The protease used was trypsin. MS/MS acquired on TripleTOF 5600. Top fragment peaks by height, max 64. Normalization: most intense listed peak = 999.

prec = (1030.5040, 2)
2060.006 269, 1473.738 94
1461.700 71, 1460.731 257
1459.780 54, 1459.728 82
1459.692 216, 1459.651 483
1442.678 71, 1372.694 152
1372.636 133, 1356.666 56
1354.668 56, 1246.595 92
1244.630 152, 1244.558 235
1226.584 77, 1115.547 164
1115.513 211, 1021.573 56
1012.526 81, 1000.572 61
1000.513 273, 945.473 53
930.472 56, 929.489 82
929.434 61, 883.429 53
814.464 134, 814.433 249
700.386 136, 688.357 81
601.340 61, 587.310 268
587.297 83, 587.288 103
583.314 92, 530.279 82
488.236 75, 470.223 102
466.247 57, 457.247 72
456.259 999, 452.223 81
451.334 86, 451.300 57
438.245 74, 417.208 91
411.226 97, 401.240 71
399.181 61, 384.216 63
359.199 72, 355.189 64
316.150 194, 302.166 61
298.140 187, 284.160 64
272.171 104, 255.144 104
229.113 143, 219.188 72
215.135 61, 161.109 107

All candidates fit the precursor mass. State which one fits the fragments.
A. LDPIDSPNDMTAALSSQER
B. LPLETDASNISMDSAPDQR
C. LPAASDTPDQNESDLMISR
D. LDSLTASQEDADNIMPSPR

D, which is LDSLTASQEDADNIMPSPR.

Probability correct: 99%
Fragment matches: y2+ 272.171; y3+ 359.199; y4+ 456.259; y5+ 587.297; y6+ 700.386; y7+ 814.433; y8+ 929.434; y10+ 1115.513; y11+ 1244.558; y12+ 1372.636; y13+ 1459.651; b3+ 316.150; b5+ 530.279; b7+ 688.357; y2-NH3+ 255.144; y4-H2O+ 438.245; b3-H2O+ 298.140; b4-H2O+ 411.226; b6-H2O+ 583.314